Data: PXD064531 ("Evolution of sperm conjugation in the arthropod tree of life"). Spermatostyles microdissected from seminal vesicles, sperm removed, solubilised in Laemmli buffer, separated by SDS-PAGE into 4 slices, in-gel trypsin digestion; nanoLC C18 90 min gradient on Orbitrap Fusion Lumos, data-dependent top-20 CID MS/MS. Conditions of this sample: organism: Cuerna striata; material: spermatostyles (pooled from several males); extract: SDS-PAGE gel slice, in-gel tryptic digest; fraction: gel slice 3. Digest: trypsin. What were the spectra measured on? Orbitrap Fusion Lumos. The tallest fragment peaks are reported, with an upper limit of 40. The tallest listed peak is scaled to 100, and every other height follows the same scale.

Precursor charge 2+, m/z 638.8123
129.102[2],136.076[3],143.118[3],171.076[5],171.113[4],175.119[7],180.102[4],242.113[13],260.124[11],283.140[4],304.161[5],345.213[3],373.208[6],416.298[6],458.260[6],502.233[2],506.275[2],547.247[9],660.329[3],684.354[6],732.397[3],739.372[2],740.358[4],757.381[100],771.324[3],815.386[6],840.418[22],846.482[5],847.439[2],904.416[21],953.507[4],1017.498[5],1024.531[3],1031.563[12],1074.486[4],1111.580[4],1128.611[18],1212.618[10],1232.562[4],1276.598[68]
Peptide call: TSALM[Oxidation]PLGGEER
Match confidence: 99%
Mods: oxidation on M5; Chemical formula: C52H89N15O20S; Theoretical neutral mass: 1275.6129 Da; Cleavages seen: 7 of 11; Neutral mass: 1275.610 Da; Order not fixed by the main ion series: T1-A3, G8-E10
Peaks accounted for: 143.118 (LG-CO internal); 171.076 (b2-H2O); 171.113 (LG internal); 175.119 (y1); 242.113 (b3-H2O); 260.124 (b3); 304.161 (y2); 345.213 (a4); 373.208 (b4); 502.233 (b5-H2O); 547.247 (y5); 660.329 (y6); 739.372 (y7-H2O); 740.358 (y7-NH3); 757.381 (y7); 840.418 (y8-CH4SO); 904.416 (y8); 953.507 (y9-CH4SO); 1017.498 (y9)